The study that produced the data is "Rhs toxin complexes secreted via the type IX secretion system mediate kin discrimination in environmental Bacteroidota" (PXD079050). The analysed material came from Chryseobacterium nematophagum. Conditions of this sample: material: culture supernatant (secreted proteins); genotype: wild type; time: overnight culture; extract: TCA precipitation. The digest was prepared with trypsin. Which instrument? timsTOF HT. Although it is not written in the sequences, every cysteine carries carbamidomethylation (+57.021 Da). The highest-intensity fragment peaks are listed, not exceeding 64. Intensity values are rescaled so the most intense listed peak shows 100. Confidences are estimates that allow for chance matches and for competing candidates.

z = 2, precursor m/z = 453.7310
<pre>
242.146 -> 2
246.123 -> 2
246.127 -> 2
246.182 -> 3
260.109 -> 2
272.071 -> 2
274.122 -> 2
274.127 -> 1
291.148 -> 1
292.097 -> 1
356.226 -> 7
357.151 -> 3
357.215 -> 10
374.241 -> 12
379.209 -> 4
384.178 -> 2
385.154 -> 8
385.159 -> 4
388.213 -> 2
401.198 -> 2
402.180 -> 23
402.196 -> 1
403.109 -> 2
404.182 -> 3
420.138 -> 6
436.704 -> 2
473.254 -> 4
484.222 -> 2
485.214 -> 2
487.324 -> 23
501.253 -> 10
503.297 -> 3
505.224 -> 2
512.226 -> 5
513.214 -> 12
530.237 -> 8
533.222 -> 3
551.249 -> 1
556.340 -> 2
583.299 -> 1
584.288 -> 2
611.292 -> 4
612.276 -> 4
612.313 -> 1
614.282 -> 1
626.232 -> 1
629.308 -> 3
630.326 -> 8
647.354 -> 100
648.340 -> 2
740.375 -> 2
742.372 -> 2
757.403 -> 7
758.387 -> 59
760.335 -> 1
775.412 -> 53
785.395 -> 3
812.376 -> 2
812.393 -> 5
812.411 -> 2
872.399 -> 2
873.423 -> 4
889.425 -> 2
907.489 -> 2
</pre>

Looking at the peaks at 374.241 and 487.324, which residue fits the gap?
Observed 113.083, residue mass 113.084, matched to leucine or isoleucine (L/I).

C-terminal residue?
Lysine, K.

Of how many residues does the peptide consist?
A total of 7 residues.

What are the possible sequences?
  MQCLQVK	0.99

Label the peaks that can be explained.
246.182	y2 +VK
374.241	y3 +Q
487.324	y4 +L
647.354	y5 +C
775.412	y6 +Q
388.213	y6(2+)
260.109	b2 +MQ
420.138	b3 +C
533.222	b4 +L
357.215	y3-NH3
630.326	y5-NH3
758.387	y6-NH3
403.109	b3-NH3
505.224	a4
246.127	internal CL-CO
274.122	internal CL
402.180	internal QCL
501.253	internal CLQV
530.237	internal QCLQ

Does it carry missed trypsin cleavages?
Count: 0.

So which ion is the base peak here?
The signal at m/z 647.354 is annotated y5: the last 5 residues (CLQVK), charge 1+.